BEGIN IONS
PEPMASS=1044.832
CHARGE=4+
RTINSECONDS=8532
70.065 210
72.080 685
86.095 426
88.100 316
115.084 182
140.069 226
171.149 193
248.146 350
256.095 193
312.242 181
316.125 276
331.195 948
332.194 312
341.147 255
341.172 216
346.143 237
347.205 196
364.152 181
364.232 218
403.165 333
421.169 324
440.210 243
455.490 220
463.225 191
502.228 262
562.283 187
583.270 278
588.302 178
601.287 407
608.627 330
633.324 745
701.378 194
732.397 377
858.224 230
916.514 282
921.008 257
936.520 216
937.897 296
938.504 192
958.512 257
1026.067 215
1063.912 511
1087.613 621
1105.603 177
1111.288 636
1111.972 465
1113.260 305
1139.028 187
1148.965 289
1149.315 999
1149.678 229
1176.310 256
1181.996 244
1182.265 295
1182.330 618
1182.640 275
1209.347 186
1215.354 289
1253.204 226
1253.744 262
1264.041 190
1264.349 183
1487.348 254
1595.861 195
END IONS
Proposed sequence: GISEFVVLAADTEPLEILLHLPLLAEDKNVPYVFVPSK - 90%
Mods: none
Formula: C197H311N43O56
Calculated monoisotopic mass: 4175.2810 Da
Share of listed intensity explained: 42%
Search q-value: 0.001
Source protein: NHP2-like protein 1 (L484_008494, W9SVL6)
Peak annotations:
70.065 → imm P
72.080 → imm V
86.095 → imm L/I
331.195 → y3
364.152 → int(SEF)
364.232 → int(LLH)
633.324 → b6
732.397 → b7
916.514 → b9
936.520 → y8
958.512 → y17++
1063.912 → y28+++
1087.613 → y29+++
1111.288 → y30+++
1113.260 → b31+++
1148.965 → y31+++
1181.996 → y32+++
1182.330 → y32+++ iso1
1253.204 → y22++
1264.041 → y34+++
1487.348 → y26++

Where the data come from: Sample source (organism): Morus alba. Sample conditions: material: suspension culture cells; extract: total protein, phenol extraction, tryptic digest; time: 72 h. Peptides were produced with trypsin as the protease. Acquisition details: instrument 6550 iFunnel Q-TOF LC/MS, fragmentation CID.